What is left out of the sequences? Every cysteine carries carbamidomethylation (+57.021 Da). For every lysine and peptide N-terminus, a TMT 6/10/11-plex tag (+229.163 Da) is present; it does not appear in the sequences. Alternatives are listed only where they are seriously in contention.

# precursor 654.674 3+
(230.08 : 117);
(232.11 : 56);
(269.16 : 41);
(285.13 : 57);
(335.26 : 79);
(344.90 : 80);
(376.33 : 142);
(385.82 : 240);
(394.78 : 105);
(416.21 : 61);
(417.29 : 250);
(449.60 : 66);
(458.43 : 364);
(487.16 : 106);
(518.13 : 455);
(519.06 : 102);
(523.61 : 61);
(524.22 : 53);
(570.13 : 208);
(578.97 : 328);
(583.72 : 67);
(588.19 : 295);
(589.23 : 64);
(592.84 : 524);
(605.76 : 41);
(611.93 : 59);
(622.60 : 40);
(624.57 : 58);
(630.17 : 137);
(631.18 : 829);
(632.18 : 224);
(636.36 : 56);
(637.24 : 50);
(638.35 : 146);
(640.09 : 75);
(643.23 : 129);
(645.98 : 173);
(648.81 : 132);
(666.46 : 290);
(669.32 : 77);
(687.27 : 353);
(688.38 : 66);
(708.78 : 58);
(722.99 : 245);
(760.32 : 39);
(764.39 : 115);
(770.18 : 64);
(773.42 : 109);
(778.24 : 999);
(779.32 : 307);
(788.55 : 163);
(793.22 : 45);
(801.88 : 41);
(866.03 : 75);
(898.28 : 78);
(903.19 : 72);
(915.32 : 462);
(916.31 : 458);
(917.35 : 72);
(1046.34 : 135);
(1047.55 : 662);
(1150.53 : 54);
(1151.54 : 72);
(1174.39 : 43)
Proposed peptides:
* DAATVTQMHFLTGQGR (high)
PTMs: only the fixed ones
Chemical formula: C81[13C]4H137N24[15N]O26S
Theoretical neutral mass: 1960.9992 Da
Share of listed intensity explained: 74%
Bonds covered: 14 of 15
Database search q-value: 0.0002
Protein match: Lethal(2) giant larvae protein homolog 1 (LLGL1, Q15334)
Residues: 74-89
Organism: Homo sapiens
Residues whose order the peaks leave open: G15-R16
Identified fragments:
y2: 232.11
y4: 417.29
y5: 518.13
y6: 631.18
y7: 778.24
y8: 915.32
y8^2: 458.43
y9: 1046.34
y9^2: 523.61
y10: 1174.39
y11^2: 638.35
b1: 344.90
b2: 416.21
b3: 487.16
b4: 588.19
b5: 687.27
b6: 788.55
b6^2: 394.78
b8: 1047.55
b9^2: 592.84
b10^2: 666.46
b11^2: 722.99
b12^2: 773.42
b13^2: 801.88
b14^2: 866.03
b4-H2O: 570.13
b5-H2O: 669.32
b9-H2O^2: 583.72
b12-H2O^2: 764.39
p-H2O^3: 648.81
y5 M+1: 519.06
b4 M+1: 589.23
y6 M+1: 632.18
b5 M+1: 688.38
y7 M+1: 779.32

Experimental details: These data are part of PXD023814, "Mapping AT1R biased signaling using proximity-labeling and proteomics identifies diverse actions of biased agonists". Species sampled: Homo sapiens. Digestion protease: trypsin. These are CID spectra. Fragment tolerance: 0.5 m/z.